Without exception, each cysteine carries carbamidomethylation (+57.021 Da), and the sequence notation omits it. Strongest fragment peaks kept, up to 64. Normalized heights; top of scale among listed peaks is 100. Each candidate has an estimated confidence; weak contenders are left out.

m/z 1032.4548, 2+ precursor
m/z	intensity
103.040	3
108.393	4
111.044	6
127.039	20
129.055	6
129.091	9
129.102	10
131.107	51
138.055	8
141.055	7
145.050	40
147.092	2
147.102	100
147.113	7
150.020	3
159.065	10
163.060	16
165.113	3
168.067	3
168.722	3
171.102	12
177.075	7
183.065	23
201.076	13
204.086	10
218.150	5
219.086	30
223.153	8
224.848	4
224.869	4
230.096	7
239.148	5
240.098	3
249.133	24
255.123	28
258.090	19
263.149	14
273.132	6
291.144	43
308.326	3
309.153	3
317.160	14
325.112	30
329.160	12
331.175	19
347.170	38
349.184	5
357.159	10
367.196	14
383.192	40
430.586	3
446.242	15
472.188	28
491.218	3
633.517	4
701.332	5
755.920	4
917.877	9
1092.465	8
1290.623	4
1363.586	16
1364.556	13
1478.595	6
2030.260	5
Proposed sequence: TKPCVDPSSPCCTQPMAK
Probability correct: 0.90
Modified residues: only the fixed ones
Elemental formula: C83H138N24O29S4
Explained intensity: 10%
Backbone bonds with an ion: 8 of 17
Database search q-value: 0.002
Source protein: Pherophorin domain-containing protein (CHLRE_17g710300v5, A0A2K3CPL3)
Residues: 644-661
Residues whose order the peaks leave open: T1-K2, P3-V5, P7-S9, P10-Q14
Labelled peaks: {"147.113": "y1+", "218.150": "y2+", "349.184": "y3+", "446.242": "y4+", "1092.465": "y9+", "1363.586": "y12+", "1478.595": "y13+", "917.877": "y16++", "701.332": "b6+", "129.102": "y1-H2O+"}

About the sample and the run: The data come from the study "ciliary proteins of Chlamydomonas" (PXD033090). The sample was sourced from Chlamydomonas reinhardtii. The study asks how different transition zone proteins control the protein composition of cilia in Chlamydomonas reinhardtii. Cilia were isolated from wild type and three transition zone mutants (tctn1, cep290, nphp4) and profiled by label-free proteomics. For digestion, trypsin was used. Data were collected with HCD fragmentation on Q Exactive HF.